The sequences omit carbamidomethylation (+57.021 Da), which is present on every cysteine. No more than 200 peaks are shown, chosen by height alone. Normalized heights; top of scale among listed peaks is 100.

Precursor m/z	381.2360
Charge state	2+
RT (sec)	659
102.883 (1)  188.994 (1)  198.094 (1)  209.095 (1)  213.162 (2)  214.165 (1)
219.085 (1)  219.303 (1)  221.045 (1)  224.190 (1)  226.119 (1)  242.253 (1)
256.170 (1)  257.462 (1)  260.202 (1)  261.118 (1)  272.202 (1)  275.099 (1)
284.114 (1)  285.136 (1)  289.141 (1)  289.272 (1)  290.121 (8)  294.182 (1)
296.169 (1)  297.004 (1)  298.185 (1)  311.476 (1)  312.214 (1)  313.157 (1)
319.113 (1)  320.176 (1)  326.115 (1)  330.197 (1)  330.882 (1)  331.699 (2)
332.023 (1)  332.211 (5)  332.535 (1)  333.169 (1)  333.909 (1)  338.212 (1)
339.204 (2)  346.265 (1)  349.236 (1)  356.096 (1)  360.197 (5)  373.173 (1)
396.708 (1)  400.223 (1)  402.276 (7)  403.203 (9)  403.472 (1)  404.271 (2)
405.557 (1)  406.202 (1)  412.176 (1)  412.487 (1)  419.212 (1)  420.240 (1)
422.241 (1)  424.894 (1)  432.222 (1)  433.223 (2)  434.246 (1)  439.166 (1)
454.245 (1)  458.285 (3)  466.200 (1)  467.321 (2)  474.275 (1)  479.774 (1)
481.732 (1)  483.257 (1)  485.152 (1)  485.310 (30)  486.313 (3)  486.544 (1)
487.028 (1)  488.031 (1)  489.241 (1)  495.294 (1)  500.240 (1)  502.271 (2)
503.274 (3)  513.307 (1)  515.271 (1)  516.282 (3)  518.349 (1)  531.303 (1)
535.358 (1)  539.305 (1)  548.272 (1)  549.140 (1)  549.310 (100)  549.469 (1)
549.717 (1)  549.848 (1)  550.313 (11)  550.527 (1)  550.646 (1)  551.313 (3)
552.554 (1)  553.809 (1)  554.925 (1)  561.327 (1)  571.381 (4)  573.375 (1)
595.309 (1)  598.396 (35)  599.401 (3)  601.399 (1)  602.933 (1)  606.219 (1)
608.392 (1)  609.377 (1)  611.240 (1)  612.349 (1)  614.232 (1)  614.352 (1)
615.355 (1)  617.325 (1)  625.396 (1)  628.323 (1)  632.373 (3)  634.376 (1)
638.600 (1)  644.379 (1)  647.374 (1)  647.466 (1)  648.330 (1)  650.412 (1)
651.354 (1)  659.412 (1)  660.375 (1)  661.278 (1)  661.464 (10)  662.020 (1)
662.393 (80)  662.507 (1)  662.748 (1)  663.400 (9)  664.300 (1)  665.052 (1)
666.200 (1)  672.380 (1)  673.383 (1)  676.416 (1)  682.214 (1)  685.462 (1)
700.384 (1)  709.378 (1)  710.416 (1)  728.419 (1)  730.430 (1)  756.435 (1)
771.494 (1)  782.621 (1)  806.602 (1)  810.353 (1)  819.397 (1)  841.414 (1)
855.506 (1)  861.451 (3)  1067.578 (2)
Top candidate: VIM(+15.99)AALK 0.90
Modifications: oxidation on M3
Theoretical neutral mass: 760.4517 Da
Precursor mass error: +7.5 ppm
Explained intensity: 70%
Cleavages seen: 4 of 6
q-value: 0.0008
Order not shown by the fragments: L6-K7
Peak annotations:
ion	m/z
y2+	260.202
y4+	402.276
y5+	549.310
y6+	662.393
y6++	331.699
b2+	213.162
b3+	360.197
b5+	502.271
y5-CH4SO+	485.310
y6-CH4SO+	598.396
a5+	474.275
precursor-CH4SO++	349.236
internal M(+15.99)AA	290.121
internal IM(+15.99)AA	403.203
b2+ iso1	214.165
y5-CH4SO+ iso1	486.313
y6-CH4SO+ iso1	599.401
y6+ iso1	663.400

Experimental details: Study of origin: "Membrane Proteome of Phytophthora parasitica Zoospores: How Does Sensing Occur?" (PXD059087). Biological source: Phytophthora nicotianae. The sample: material: zoospore flagella membrane fraction; time: zoospore stage; medium: V8 liquid medium, then 2% water agar for 7 days, zoospores released in water; extract: membrane-enriched (Mem-PER), SDS-PAGE gel band in-gel tryptic digest. Cleavage enzyme: trypsin. Tandem mass spectra were obtained on timsTOF Pro.